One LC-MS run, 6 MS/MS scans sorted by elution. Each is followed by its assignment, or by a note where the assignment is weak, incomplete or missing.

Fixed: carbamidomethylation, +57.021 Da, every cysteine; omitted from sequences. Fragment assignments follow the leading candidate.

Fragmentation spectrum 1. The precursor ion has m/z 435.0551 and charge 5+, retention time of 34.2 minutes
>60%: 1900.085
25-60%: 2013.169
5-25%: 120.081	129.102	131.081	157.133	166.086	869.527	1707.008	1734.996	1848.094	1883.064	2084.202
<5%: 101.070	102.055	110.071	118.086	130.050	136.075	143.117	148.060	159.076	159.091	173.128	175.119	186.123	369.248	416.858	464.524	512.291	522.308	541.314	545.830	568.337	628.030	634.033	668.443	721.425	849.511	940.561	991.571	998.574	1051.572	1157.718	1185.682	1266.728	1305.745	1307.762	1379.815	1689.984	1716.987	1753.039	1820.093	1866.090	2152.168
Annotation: 101.070 (immonium Q) | 102.055 (immonium E) | 120.081 (immonium F) | 131.081 (a2+) | 159.076 (b2+) | 159.091 (immonium W) | 166.086 (y1+) | 186.123 (internal KG) | 568.337 (internal PRWK) | 634.033 (y15+++) | 721.425 (y6+) | 849.511 (y7+) | 998.574 (y16-NH3++) | 1883.064 (y15-NH3+) | 1900.085 (y15+) | 2013.169 (y16+) | 2084.202 (y17+)
Peptide: SALPRWKQQNIKKEKGLF
Confidence in the match: highly likely, 90%

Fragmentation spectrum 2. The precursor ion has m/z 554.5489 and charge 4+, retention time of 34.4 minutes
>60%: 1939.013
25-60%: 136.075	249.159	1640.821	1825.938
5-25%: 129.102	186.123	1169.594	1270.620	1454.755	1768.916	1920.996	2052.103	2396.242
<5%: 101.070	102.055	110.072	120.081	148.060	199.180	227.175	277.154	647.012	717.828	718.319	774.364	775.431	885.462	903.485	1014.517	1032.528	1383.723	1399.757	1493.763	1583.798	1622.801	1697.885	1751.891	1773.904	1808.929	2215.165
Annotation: 101.070 (immonium Q) | 102.055 (immonium E) | 110.072 (immonium H) | 136.075 (immonium Y) | 148.060 (y1+) | 186.123 (internal GK) | 199.180 (internal IL-CO) | 227.175 (internal IL) | 249.159 (a2+) | 277.154 (b2+) | 647.012 (y17+++) | 775.431 (y6+) | 903.485 (y7+) | 1014.517 (y8-H2O+) | 1032.528 (y8+) | 1169.594 (y9+) | 1383.723 (y11+) | 1454.755 (y12+) | 1583.798 (y13+) | 1622.801 (y14-H2O+) | 1640.821 (y14+) | 1697.885 (b15+) | 1751.891 (y15-NH3+) | 1768.916 (y15+) | 1825.938 (y16+) | 1920.996 (y17-H2O+) | 1939.013 (y17+) | 2052.103 (y18+) | 2215.165 (precursor+)
Peptide: YILGKGEALTHEQKERLTE
Confidence in the match: almost certain, 99%

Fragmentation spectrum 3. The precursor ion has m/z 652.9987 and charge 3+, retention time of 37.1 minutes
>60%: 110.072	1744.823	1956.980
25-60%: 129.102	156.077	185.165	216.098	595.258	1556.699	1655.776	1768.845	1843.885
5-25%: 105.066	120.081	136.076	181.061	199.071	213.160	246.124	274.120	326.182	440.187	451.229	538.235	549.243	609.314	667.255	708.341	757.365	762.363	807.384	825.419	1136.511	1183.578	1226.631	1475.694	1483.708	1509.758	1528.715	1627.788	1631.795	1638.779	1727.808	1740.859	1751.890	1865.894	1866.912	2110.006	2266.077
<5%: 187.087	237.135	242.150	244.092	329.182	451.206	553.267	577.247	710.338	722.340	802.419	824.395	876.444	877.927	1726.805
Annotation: 110.072 (immonium H) | 120.081 (immonium F) | 185.165 (a2+) | 213.160 (b2+) | 326.182 (y3+) | 609.314 (y5+) | 807.384 (y7-NH3+) | 824.395 (y7+) | 1483.708 (y12+) | 1631.795 (b14+) | 1726.805 (y15-H2O+) | 1727.808 (y15-NH3+) | 1740.859 (a15+) | 1744.823 (y15+) | 1768.845 (b15+) | 1843.885 (y16+) | 1956.980 (precursor+)
Peptide: IVGGFKCEKNSQPWHVA
Confidence in the match: highly likely, 90%

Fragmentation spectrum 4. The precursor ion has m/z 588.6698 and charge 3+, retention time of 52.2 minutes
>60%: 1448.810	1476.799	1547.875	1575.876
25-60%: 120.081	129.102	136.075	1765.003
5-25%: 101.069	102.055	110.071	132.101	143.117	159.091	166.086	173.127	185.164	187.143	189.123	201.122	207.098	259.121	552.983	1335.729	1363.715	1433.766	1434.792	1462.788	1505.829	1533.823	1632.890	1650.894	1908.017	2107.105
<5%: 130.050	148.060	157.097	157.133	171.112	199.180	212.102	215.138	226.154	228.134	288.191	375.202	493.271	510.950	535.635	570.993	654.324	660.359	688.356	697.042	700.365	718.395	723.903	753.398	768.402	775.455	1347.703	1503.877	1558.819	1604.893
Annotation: 101.069 (immonium Q) | 102.055 (immonium E) | 132.101 (y1+) | 159.091 (immonium W) | 171.112 (y2-H2O+) | 189.123 (y2+) | 212.102 (a2+) | 288.191 (y3+) | 1335.729 (a11+) | 1363.715 (b11+) | 1448.810 (a12+) | 1476.799 (b12+) | 1547.875 (a13+) | 1575.876 (b13+) | 1604.893 (a14+) | 1632.890 (b14+)
Peptide: [Gln->pyro-Glu]-QQASERRLKPWLVGL
Confidence in the match: more likely than not, 80%

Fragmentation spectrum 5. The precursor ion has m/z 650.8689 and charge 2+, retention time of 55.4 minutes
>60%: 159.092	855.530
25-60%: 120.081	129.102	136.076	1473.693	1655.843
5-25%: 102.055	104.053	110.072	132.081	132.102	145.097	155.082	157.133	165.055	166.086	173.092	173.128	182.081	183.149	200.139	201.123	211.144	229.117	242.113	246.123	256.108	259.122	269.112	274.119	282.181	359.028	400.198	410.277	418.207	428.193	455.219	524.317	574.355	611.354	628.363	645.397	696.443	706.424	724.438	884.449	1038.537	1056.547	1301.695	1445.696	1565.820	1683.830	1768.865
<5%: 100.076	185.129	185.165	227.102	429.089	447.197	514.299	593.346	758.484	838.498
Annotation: 132.102 (y1+) | 145.097 (a2+) | 155.082 (b2-H2O+) | 159.092 (immonium W) | 173.092 (b2+) | 242.113 (b3-H2O+) | 282.181 (internal PLA) | 410.277 (internal PLAK) | 428.193 (b4-H2O+) | 524.317 (internal PLAKN) | 574.355 (y5+) | 611.354 (internal PLAKNS) | 628.363 (y6-NH3+) | 645.397 (y6+) | 758.484 (y7+) | 838.498 (y8-NH3+) | 855.530 (y8+) | 1038.537 (b10-H2O+) | 1056.547 (b10+)
Peptide: ATSWPLAKNSIL
Confidence in the match: almost certain, 99%

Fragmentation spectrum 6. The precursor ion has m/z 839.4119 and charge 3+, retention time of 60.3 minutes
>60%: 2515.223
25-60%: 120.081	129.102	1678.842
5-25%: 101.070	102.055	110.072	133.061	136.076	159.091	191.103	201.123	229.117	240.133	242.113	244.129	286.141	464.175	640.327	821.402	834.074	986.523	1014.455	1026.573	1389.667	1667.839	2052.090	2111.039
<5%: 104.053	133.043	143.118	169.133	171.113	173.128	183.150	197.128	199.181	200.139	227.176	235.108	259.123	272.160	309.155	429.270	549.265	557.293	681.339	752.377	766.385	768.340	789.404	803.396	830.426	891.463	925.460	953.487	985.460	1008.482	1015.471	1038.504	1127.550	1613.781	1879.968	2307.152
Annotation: 101.070 (immonium Q) | 102.055 (immonium E) | 104.053 (immonium M) | 120.081 (immonium F) | 133.061 (y1+) | 242.113 (b2+) | 766.385 (y12++) | 768.340 (y6+) | 985.460 (b9+) | 1127.550 (y9+) | 1389.667 (b12+)
Peptide: [Acetyl]-AQKGQLSDDEKFLFVDKNFMN
Confidence in the match: highly likely, 90%

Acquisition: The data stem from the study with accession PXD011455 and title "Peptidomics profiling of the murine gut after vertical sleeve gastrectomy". Organism(s): Mus musculus. Conditions of this sample: extract: 80% acetonitrile supernatant, HLB solid phase extraction, reduced and alkylated peptides. Enzyme field: none; sample not digested. Measured on Q Exactive.